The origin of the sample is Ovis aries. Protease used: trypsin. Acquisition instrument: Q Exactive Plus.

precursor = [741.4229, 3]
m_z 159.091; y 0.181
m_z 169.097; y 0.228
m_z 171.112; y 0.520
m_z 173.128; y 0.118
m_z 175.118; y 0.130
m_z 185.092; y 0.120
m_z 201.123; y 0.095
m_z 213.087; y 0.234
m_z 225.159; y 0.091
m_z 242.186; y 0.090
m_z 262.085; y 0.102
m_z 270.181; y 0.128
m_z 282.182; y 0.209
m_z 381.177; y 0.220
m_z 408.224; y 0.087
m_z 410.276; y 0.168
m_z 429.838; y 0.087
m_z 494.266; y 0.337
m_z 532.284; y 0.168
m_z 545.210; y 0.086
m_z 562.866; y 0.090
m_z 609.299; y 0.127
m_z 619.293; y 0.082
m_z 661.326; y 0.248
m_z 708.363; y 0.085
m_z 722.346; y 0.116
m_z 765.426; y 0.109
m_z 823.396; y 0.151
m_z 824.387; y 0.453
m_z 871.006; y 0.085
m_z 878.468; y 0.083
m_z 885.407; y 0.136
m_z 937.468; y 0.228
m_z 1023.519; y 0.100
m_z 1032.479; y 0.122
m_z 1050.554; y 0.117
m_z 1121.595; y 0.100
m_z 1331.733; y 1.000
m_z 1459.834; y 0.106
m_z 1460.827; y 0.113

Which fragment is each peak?
169.097: int(PA)
171.112: b2
175.118: y1
185.092: int(PD-CO)
213.087: int(PD)
242.186: a3
270.181: b3
282.182: int(PAL)
381.177: int(PDPA)
410.276: int(PALK)
532.284: y5
661.326: y6
824.387: y7
871.006: y16²⁺
937.468: y8
1050.554: y9
1121.595: y10
1331.733: y12
1459.834: y13
1460.827: y13 iso1

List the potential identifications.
{"AVVPDPALKPLALLYEQAASR": "99%"}